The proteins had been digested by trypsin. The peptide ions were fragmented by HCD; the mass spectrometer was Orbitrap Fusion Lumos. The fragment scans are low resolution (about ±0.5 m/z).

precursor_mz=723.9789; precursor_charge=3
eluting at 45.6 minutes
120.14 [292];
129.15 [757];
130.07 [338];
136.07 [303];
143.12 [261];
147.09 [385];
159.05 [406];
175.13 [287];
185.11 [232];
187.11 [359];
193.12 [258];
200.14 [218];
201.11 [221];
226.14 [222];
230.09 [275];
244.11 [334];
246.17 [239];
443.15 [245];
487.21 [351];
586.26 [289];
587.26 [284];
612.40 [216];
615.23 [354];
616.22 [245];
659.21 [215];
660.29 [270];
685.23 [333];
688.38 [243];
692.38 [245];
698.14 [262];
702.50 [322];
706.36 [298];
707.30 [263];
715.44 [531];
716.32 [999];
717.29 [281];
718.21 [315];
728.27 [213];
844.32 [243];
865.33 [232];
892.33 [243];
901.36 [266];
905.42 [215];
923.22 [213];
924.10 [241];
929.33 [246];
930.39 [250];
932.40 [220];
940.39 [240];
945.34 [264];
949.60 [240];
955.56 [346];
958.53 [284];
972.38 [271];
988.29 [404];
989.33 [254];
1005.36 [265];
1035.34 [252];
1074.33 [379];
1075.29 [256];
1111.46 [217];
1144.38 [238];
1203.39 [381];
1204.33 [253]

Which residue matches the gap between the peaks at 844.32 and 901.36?
A residue mass of 57.02, that of glycine (G), matches the observed gap of 57.04.

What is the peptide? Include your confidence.
TTGDDSYEALESGQGGDSGPAR 99%

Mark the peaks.
mz,ion
175.13,y1
246.17,y2
487.21,y5
244.11,y5^2+
659.21,y7
716.32,y8
844.32,y9
901.36,y10
988.29,y11
940.39,b9
728.27,b14^2+
185.11,b2-H2O
905.42,b19-H2O^2+
1035.34,b10-H2O or y21^2+
718.21,prec-H2O^3+
136.07,Imm-Y
717.29,y8 13C
989.33,y11 13C

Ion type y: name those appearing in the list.
y1, y2, y5, y7, y8, y9, y10 and y11.

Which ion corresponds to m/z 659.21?
The signal at m/z 659.21 is annotated y7: the last 7 residues (GDSGPAR), charge 1+.

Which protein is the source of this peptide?
RNA-binding protein 8A (A0A913XPF8), residues 43 to 64.